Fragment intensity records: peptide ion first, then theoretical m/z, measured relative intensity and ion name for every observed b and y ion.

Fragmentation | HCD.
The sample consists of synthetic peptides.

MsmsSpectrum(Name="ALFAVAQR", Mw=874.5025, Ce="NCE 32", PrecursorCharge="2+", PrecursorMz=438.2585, mz=np.array([175.119,185.128,303.178,332.197,374.215,403.234,473.283,544.320,691.389,804.473]), rel=np.array([18.0,24.0,6.0,12.0,35.0,3.0,58.0,78.0,100.0,2.0]), assignment=["y1","b2","y2","b3","y3","b4","y4","y5","y6","y7"])

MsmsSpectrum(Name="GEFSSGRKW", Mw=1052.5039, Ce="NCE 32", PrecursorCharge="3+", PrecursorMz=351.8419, mz=np.array([187.071,205.097,273.661,317.177,333.192,360.693,434.227,489.293,546.315,633.347,720.379]), rel=np.array([20.0,14.0,5.0,30.0,9.0,45.0,6.0,4.0,36.0,86.0,100.0]), assignment=["b2","y1","y4^2","y5^2","y2","y6^2","y7^2","y3","y4","y5","y6"])

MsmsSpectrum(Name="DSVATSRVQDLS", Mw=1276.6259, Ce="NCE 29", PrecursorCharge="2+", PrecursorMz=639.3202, mz=np.array([106.050,203.066,219.134,302.135,334.161,359.180,373.172,462.219,472.743,474.219,530.257,561.288,586.799,717.353,804.421,816.421,905.469,944.480,976.506,1059.506,1075.574,1172.591]), rel=np.array([8.9,34.2,20.3,49.4,5.1,1.3,29.1,6.3,2.5,8.9,11.4,1.3,3.8,20.3,34.2,20.3,77.2,32.9,100.0,68.4,7.6,2.5]), assignment=["y1","b2","y2","b3","y3","b7^2","b4","y4","b9^2","b5","b10^2","y5","b11^2","b7","y7","b8","y8","b9","y9","b10","y10","b11"])

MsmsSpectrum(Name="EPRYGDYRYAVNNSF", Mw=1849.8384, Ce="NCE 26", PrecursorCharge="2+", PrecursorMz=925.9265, mz=np.array([718.315,812.879,843.387,861.405,1133.537]), rel=np.array([16.0,2.0,2.0,100.0,15.0]), assignment=["b6","y13^2","b14^2","y14^2","y9"])

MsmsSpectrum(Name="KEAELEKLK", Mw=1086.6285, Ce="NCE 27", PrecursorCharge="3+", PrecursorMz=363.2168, mz=np.array([147.113,258.145,260.197,315.713,329.182,388.292,415.753,458.225,471.269,480.274,517.334,571.309,630.419,700.351,759.461,828.446]), rel=np.array([100.0,18.8,64.6,20.8,20.8,72.9,25.0,47.9,81.2,25.0,89.6,12.5,47.9,8.3,20.8,8.3]), assignment=["y1","b2","y2","y5^2","b3","y3","y7^2","b4","b8^2","y8^2","y4","b5","y5","b6","y6","b7"])

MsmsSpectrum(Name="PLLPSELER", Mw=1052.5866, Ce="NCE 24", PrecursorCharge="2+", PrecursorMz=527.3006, mz=np.array([211.144,324.228,365.690,422.232,633.320,730.373,843.457,956.541]), rel=np.array([54.0,38.0,4.0,10.0,3.0,100.0,34.0,6.0]), assignment=["b2","b3","y6^2","y7^2","y5","y6","y7","y8"])

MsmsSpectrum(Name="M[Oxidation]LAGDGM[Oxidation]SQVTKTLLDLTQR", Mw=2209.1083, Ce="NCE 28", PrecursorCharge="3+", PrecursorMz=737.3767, mz=np.array([175.119,261.127,332.164,404.225,504.212,517.309,544.327,594.851,632.336,676.813,745.420,751.930,825.448,853.959,858.504,911.472,939.983,959.552,975.502,1032.044,1087.647,1188.695,1287.763]), rel=np.array([3.0,42.0,26.0,4.0,4.0,13.0,3.0,3.0,12.0,2.0,17.0,7.0,2.0,21.0,6.0,10.0,71.0,10.0,100.0,11.0,3.0,5.0,2.0]), assignment=["y1","b2","b3","y3","b5","y4","y9^2","y10^2","y5","b13^2","y6","y13^2","y14^2","y15^2","y7","y16^2","y17^2","y8","y18^2","y19^2","y9","y10","y11"])

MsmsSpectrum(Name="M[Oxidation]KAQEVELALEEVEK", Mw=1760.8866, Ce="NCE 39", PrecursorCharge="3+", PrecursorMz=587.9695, mz=np.array([147.113,238.120,276.155,302.642,347.175,352.176,373.700,375.224,416.697,473.239,475.233,504.266,508.758,604.276,633.309,703.344,746.393,817.430,832.387,930.514,945.471,1016.508,1059.557]), rel=np.array([58.0,9.0,57.0,19.0,26.0,10.0,3.0,72.0,9.0,3.0,36.0,64.0,2.0,100.0,91.0,38.0,99.0,95.0,69.0,34.0,2.0,6.0,14.0]), assignment=["y1","b4^2","y2","b5^2","b3","b6^2","y6^2","y3","b7^2","b8^2","b4","y4","b9^2","b5","y5","b6","y6","y7","b7","y8","b8","b9","y9"])

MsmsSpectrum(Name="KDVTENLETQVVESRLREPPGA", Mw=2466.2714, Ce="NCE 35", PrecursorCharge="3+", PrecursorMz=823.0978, mz=np.array([244.129,341.182,343.198,444.245,491.775,556.296,573.288,605.831,626.326,655.365,687.331,719.394,739.410,769.918,800.415,834.439,890.981,929.457,948.003,982.543,1012.524,1063.048,1064.056,1112.582,1161.108,1170.095]), rel=np.array([78.6,76.2,35.7,7.1,29.8,3.6,10.7,6.0,7.1,6.0,6.0,8.3,8.3,45.2,6.0,56.0,42.9,4.8,67.9,11.9,66.7,100.0,61.9,61.9,6.0,67.9]), assignment=["y3","y4","b3","b4","y9^2","y10^2","b5","y11^2","y6","y12^2","b6","y13^2","y7","y14^2","b7","y15^2","y16^2","b8","y17^2","y9","y18^2","y19^2","b18^2","y20^2","b20^2","y21^2"])

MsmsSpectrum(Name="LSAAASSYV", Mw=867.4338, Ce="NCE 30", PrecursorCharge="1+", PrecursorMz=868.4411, mz=np.array([201.123,272.160,281.150,343.198,368.182,414.235,455.214,501.267,526.251,588.299]), rel=np.array([23.1,51.9,69.2,100.0,11.5,90.4,11.5,26.9,25.0,15.4]), assignment=["b2","b3","y2","b4","y3","b5","y4","b6","y5","b7"])

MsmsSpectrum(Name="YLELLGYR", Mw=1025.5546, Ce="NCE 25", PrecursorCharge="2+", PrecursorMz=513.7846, mz=np.array([175.119,277.155,338.182,395.204,406.197,432.253,508.288,519.281,621.372,632.365,750.414,863.499]), rel=np.array([2.0,37.0,2.0,30.0,18.0,2.0,26.0,10.0,30.0,3.0,100.0,14.0]), assignment=["y1","b2","y2","y3","b3","y7^2","y4","b4","y5","b5","y6","y7"])

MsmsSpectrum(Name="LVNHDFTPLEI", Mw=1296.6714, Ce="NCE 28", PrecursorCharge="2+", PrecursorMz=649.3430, mz=np.array([132.102,213.160,261.145,374.229,414.206,462.732,464.262,471.281,519.274,572.329,579.289,583.796,726.357,827.405,924.457,1037.542,1085.526,1166.584]), rel=np.array([22.0,3.0,23.0,4.0,5.0,40.0,5.0,45.0,18.0,4.0,12.0,24.0,20.0,100.0,5.0,66.0,2.0,27.0]), assignment=["y1","b2","y2","y3","b7^2","b8^2","b4","y4","b9^2","y5","b5","b10^2","b6","b7","b8","b9","y9","b10"])